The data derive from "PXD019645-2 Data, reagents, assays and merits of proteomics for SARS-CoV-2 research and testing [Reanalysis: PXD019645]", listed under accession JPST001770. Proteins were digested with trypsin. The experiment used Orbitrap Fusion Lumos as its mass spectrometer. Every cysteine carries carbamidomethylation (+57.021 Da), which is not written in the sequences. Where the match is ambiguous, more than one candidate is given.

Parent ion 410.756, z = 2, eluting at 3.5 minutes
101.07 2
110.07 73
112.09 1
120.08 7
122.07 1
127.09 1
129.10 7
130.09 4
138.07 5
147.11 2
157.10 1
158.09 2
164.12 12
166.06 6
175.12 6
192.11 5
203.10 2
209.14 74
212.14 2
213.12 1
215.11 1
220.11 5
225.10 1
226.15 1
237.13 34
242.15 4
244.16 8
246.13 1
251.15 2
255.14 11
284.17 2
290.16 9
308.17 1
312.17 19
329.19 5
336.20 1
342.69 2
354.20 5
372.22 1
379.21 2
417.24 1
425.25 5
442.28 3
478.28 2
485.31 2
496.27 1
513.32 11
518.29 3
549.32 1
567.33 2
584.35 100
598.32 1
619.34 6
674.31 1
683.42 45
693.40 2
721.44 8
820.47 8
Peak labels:
ion	m/z
a2	209.14
immonium H	110.07
b2	237.13
y6	721.44
y2	244.16
y1-H2O	129.10
b6-NH3++	329.19
y1-NH3	130.09
int IQ	242.15
y1	147.11
int HVIQ	478.28
y4	485.31
immonium Q	101.07
y2-H2O	226.15
b3	336.20
y3	372.22
Potential peptides:
#1 VHVIQPK (near certain, 99%)
Chemical formula: C38H65N11O9; Share of listed intensity explained: 43%; Backbone bonds with an ion: 6 of 6; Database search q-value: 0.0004; Order not fixed by the main ion series: none